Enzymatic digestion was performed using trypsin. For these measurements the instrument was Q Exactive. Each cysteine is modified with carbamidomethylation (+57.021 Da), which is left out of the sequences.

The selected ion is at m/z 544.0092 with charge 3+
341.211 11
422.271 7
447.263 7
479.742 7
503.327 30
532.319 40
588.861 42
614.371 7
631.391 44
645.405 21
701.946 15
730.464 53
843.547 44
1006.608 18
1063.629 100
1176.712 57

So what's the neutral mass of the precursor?
1629.006 Da; that is (m/z − 1.00728) times 3.

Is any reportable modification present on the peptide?
Nope.

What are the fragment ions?
503.327 → y4+
631.391 → y5+ +Q
730.464 → y6+ +V
843.547 → y7+ +L
422.271 → y7++
1006.608 → y8+ +Y
1063.629 → y9+ +G
532.319 → y9++
1176.712 → y10+ +L
588.861 → y10++
645.405 → y11++ +L
701.946 → y12++ +L
614.371 → y5-NH3+
447.263 → internal-LLGY

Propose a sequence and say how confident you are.
VQLLLGYLVQSIKR (prob. 99%)

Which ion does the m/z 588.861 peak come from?
The m/z 588.861 peak is y10++, meaning the last 10 residues (LGYLVQSIKR), charge 2+.

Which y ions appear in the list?
y4, y5, y6, y7, y8, y9, y10, y11 and y12.

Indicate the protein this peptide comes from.
Alternative NAD(P)H-ubiquinone oxidoreductase C1, chloroplastic/mitochondrial (NDC1, Q8GXR9), residues 304 to 317; number of other genes with the same peptide: 1.